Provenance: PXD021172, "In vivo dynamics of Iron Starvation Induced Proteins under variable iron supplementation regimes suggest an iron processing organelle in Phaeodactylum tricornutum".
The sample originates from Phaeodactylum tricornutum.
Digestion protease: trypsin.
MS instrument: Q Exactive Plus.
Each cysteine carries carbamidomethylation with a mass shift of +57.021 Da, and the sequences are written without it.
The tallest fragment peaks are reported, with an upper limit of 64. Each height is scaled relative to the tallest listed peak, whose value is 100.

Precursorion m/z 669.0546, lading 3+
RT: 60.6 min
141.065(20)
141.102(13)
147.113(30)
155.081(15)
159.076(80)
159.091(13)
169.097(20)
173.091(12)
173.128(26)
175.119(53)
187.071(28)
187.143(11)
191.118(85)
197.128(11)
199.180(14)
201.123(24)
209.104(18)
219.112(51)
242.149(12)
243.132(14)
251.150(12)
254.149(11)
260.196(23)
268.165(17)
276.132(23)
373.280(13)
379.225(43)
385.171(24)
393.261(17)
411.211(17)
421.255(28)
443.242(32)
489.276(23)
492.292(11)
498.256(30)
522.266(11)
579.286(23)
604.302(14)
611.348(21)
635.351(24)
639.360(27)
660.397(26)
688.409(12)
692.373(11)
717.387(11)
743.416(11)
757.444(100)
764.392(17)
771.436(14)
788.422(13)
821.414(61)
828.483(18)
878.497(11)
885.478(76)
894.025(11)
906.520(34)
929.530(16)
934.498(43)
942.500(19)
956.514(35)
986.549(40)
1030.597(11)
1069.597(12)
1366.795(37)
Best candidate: FAGLIHPGLIGTAPSAELLK
Confidence in the match: near certain
Molecular formula: C94H153N23O25
Explained intensity: 43%
Bonds covered: 12 of 19
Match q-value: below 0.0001
Order not fixed by the main ion series: F1-A2, L4-H6, P7-L9, S15-E17
Fragment assignments:
y1	147.113
y3++	187.143
a2	191.118
b2	219.112
AGL internal	242.149
y2	260.196
PGL internal	268.165
b3	276.132
y3	373.280
y7++	379.225
PSAE internal	385.171
GLIH internal	421.255
PSAEL internal	498.256
b6	639.360
y6	660.397
b16-H2O++	743.416
y7	757.444
y8	828.483
y18++	894.025
b9	906.520
y9	929.530
y10	986.549
y14	1366.795